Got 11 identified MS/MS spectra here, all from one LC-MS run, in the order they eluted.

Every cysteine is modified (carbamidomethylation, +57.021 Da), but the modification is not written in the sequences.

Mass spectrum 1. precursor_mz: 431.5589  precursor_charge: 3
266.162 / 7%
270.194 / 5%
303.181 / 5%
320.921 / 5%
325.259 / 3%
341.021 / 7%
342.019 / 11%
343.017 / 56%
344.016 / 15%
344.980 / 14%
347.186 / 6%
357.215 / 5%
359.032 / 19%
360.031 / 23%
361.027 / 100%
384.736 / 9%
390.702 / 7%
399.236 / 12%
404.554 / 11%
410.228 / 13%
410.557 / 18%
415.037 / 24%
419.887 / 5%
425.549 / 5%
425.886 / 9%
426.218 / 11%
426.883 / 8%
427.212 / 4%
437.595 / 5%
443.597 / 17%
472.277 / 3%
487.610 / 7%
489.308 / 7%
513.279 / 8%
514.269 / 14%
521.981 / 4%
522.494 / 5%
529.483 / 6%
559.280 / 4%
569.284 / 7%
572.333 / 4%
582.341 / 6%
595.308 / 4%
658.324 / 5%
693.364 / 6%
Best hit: RIENSGM[Oxidation]DKVK
Conf.: 0.90
Annotation:
410.228 → p-CH4SO+++
399.236 → b_3+
426.218 → p-NH3+++ isotope
425.886 → p-NH3+++
513.279 → b_4+
390.702 → y_7++
489.308 → y_4+
347.186 → y_6++
693.364 → y_6+
270.194 → b_2+
472.277 → y_4-NH3+

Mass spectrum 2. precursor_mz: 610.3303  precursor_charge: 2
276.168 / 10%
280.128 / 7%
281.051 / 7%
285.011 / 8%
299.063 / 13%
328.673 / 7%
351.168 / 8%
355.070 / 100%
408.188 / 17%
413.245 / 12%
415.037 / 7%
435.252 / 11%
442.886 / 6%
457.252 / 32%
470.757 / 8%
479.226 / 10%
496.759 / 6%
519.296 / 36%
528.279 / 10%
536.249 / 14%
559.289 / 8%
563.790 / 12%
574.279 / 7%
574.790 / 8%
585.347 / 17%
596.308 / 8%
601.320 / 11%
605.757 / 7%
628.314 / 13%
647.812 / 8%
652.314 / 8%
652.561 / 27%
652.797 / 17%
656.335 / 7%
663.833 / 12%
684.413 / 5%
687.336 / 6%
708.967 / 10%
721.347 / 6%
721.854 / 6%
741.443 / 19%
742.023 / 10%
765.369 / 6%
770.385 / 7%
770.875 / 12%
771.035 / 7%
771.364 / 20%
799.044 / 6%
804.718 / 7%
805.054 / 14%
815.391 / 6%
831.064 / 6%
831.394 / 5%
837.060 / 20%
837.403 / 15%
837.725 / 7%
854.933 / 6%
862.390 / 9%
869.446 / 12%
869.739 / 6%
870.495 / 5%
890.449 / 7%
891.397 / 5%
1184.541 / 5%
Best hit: [Gln->pyro-Glu]-QAPAGAGVKPGQR
Conf.: 0.99
Annotation:
519.296 → y_11++
457.252 → y_4+
741.443 → y_7+
585.347 → y_5+
408.188 → b_5+
536.249 → b_7+
435.252 → y_9++
601.320 → p-H2O++
479.226 → b_6+
351.168 → b_4+
280.128 → b_3+
684.413 → y_6+

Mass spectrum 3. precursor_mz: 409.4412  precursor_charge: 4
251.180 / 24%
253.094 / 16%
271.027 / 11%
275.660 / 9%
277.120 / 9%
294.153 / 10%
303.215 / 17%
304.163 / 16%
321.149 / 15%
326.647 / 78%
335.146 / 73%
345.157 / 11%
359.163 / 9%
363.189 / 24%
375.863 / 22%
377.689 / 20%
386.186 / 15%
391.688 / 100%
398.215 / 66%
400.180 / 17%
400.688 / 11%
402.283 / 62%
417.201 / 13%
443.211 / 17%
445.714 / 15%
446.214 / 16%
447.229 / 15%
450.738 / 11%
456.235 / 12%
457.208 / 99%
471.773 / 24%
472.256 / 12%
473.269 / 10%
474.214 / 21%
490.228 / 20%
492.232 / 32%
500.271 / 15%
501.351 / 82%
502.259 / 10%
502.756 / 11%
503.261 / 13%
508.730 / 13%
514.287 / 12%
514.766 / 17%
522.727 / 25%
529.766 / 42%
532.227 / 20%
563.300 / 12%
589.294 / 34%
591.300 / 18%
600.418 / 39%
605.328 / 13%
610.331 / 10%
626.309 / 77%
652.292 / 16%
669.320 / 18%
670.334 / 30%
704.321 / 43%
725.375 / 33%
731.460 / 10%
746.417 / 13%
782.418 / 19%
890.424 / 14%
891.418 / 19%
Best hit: HEAGHHLMMVEDTK
Conf.: 0.99
Annotation:
391.688 → b_7++
457.208 → b_8++
335.146 → b_6++
704.321 → y_6-H2O+
492.232 → y_4+
522.727 → b_9++
363.189 → y_3+
474.214 → y_4-H2O+
532.227 → b_5+
591.300 → y_5+
Probably co-isolated: RPSGPMVVVKR, 3+, precursor 409.25. Ions: y_2+ 303.215, b_4+ 398.215, y_3+ 402.283, y_4+ 501.351, y_5+ 600.418, b_6+ 626.309, b_7+ 725.375, y_6+ 731.460

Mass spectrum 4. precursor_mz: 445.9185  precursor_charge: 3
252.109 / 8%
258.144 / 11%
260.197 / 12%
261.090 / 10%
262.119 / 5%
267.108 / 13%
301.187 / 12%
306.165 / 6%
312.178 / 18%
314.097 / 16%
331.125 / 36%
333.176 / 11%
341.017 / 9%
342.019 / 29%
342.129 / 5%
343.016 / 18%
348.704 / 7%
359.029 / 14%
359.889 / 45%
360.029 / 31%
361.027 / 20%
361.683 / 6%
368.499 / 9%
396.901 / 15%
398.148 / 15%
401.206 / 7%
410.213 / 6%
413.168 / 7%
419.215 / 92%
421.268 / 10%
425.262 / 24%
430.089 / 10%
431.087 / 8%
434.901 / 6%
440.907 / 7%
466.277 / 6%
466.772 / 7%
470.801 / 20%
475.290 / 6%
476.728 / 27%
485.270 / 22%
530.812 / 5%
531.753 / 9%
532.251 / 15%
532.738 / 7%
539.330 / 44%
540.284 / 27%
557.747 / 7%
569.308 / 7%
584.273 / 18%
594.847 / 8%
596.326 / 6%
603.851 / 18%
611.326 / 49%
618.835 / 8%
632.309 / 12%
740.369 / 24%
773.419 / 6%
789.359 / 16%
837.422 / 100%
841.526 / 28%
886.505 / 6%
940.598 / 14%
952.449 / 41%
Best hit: VVNHLVNNIGEK
Conf.: 0.90
Annotation:
258.144 → y_2-H2O+
333.176 → y_3+
618.835 → y_11++
569.308 → y_10++
773.419 → y_7+
886.505 → y_8+
Probably co-isolated: GLSQDPEADLHR, 3+, precursor 446.55. Ions: y_2+ 312.178, y_3+ 425.262, y_5+ 611.326, y_6+ 740.369, y_7+ 837.422, y_8+ 952.449

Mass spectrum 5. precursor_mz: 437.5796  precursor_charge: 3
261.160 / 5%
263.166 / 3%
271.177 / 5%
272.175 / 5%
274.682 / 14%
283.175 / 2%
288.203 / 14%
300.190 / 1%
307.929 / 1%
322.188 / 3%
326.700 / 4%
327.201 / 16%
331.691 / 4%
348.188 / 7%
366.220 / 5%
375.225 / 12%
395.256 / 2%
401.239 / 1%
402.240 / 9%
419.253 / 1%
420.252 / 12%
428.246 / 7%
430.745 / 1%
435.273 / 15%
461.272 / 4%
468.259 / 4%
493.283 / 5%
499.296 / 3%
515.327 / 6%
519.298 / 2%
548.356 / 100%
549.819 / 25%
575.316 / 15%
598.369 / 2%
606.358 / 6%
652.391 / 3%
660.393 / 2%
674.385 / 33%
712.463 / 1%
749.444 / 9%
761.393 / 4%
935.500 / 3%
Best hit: VLYGEPHGLVAR
Conf.: 0.90
Annotation:
375.225 → y_7++
749.444 → y_7+
515.327 → y_5+
468.259 → y_9++
326.700 → y_6++
652.391 → y_6+
935.500 → y_9+
430.745 → y_8-H2O++

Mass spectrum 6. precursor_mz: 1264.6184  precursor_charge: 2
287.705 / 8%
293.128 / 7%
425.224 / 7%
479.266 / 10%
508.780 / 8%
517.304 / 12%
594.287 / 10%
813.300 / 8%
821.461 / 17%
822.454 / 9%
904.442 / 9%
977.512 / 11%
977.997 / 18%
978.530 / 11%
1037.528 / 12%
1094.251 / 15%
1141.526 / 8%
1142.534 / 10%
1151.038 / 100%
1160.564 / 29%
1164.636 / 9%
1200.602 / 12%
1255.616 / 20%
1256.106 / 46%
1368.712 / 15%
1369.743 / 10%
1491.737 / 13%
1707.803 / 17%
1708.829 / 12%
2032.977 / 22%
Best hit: VKPGNPLDTDTMVGAQASNDQLEK
Conf.: 0.90
Annotation:
1151.038 → y_22++
1256.106 → p-NH3++
1160.564 → y_11+
2032.977 → y_19+
1255.616 → p-H2O++
1707.803 → y_16+
821.461 → b_8+
1368.712 → b_13+
1491.737 → y_14+
1037.528 → b_10+
517.304 → y_4+
479.266 → b_5-NH3+
1142.534 → y_11-H2O+
904.442 → y_8+

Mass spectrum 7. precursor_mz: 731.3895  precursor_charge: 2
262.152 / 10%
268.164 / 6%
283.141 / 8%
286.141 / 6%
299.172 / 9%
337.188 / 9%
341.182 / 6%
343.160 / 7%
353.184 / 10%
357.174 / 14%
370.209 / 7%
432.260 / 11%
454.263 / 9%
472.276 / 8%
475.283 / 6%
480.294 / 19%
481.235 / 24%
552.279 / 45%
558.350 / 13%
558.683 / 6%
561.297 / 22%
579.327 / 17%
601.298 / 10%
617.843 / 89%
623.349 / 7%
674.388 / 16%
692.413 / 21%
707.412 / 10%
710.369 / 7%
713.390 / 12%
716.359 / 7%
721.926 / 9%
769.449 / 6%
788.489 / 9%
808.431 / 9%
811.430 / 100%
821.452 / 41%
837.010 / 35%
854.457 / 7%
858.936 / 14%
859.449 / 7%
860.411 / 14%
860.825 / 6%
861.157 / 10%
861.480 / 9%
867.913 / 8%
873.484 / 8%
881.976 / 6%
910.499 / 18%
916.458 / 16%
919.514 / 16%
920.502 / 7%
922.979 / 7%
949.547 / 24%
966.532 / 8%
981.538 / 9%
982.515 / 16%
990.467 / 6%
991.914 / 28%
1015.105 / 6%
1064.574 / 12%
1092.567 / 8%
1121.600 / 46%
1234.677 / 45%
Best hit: [Gln->pyro-Glu]-QQLQAVPLPEEAR
Conf.: 0.90
Annotation:
811.430 → y_7+
552.279 → b_5+
481.235 → b_4+
910.499 → y_8+
353.184 → b_3+
601.298 → y_5+
861.480 → b_8+
981.538 → y_9+
299.172 → internal QAV
1092.567 → y_10-NH3+
370.209 → internal QLQ
268.164 → internal AVP
Probably co-isolated: LIIGDKEIFGISR, 2+, precursor 730.93. Ions: y_2+ 262.152, y_4+ 432.260, y_5+ 579.327, y_6+ 692.413, b_7+ 769.449, y_7+ 821.452, y_8+ 949.547, y_9+ 1064.574, y_10+ 1121.600, y_11+ 1234.677

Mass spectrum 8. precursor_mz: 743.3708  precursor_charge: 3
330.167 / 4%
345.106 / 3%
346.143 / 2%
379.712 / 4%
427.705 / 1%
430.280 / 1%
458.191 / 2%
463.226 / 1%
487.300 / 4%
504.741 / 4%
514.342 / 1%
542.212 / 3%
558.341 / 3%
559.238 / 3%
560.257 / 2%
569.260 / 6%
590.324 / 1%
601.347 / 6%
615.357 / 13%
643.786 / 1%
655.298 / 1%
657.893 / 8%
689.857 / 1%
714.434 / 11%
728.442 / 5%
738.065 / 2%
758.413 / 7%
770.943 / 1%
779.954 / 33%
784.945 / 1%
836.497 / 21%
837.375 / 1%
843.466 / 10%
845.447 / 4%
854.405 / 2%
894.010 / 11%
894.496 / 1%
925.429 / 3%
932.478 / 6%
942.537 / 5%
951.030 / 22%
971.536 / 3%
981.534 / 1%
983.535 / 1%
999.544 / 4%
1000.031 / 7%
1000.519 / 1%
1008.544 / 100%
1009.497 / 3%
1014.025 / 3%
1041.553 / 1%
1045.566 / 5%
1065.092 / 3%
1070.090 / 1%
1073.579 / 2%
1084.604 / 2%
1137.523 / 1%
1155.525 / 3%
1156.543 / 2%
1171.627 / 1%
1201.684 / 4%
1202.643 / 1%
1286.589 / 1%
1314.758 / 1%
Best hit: QPNTVENAATEMVDLGAGGVVR
Conf.: 0.90
Annotation:
615.357 → y_7+
843.466 → y_9+
942.537 → y_10+
728.442 → y_8+
487.300 → y_5+
558.341 → y_6+
925.429 → b_9+
1155.525 → b_11+
854.405 → b_8+
1073.579 → y_11+
837.375 → b_8-NH3+
430.280 → y_4+
1137.523 → b_11-H2O+
1286.589 → b_12+
1202.643 → y_12+

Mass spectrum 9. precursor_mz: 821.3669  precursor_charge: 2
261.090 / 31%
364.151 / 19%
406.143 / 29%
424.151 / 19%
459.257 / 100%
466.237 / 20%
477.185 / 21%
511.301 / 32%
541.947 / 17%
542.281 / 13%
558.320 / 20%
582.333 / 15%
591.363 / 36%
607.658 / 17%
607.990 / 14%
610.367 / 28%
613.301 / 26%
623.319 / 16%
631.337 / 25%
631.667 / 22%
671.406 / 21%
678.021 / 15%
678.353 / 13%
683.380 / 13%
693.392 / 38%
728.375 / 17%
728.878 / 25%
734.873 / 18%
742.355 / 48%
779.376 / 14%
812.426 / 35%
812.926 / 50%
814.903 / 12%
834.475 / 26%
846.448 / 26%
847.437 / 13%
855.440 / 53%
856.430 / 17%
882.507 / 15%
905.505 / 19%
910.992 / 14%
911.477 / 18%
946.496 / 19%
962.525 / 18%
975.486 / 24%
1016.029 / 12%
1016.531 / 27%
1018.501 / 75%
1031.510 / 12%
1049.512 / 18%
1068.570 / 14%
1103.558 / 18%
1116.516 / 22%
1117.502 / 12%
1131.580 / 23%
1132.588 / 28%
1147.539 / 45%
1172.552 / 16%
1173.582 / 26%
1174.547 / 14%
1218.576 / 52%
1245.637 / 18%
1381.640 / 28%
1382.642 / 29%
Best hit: EMYAEYLEFSGFR
Conf.: 0.99
Annotation:
1018.501 → y_8+
855.440 → y_7+
1218.576 → y_10+
742.355 → y_6+
1147.539 → y_9+
261.090 → b_2+
406.143 → b_3-H2O+
1382.642 → y_11+ isotope
1381.640 → y_11+
613.301 → y_5+
477.185 → b_4-H2O+
466.237 → y_4+
364.151 → internal YAE
424.151 → b_3+

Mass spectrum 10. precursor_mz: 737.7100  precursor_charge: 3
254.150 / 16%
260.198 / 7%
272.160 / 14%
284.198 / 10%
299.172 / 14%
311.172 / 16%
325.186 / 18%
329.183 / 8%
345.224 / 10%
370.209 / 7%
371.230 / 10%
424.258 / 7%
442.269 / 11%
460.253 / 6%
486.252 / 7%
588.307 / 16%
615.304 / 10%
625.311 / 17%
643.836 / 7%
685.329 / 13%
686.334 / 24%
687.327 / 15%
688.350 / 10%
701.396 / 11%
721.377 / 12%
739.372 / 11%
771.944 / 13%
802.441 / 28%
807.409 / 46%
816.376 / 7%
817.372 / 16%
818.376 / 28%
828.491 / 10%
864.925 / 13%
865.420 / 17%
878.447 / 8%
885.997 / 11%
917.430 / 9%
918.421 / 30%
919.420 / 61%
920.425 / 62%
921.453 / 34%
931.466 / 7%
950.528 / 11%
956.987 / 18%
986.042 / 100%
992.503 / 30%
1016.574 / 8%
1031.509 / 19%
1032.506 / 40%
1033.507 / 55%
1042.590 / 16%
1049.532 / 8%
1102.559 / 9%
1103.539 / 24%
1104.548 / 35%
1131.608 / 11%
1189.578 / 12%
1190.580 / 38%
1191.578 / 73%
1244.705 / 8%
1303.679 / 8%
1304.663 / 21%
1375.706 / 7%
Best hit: LNAAIDPSRNDLFEYFGLR
Conf.: 0.90
Annotation:
807.409 → y_13++
921.453 → y_15++
992.503 → y_17++
956.987 → y_16++
865.420 → y_14++ isotope
299.172 → b_3+
864.925 → y_14++
345.224 → y_3+
1049.532 → y_18++
931.466 → y_7+
370.209 → b_4+

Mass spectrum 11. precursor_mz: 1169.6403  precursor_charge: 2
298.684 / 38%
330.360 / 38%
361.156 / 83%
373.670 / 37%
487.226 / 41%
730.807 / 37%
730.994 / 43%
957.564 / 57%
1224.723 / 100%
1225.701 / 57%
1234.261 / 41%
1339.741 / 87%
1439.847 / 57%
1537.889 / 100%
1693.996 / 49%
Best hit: TCVIGNGVVVDPAVLVGEIDALK
Conf.: 0.90
Annotation:
1224.723 → y_12+
1537.889 → y_15+
1339.741 → y_13+
361.156 → b_3+
957.564 → y_9+

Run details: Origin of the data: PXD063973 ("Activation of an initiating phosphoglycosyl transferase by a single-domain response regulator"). The biological source of the sample is Myxococcus xanthus DK 1622. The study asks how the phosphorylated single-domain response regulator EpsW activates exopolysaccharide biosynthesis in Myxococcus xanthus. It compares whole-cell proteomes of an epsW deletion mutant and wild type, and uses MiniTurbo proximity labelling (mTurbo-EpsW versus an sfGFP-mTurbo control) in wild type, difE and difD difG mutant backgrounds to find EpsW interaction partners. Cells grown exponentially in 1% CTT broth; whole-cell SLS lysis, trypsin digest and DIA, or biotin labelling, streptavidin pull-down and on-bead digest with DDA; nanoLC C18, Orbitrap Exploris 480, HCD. Sample details: strain: DK1622 background; material: cells. Cleaved with trypsin. Fragment spectra were generated by HCD and measured on Orbitrap Exploris 480.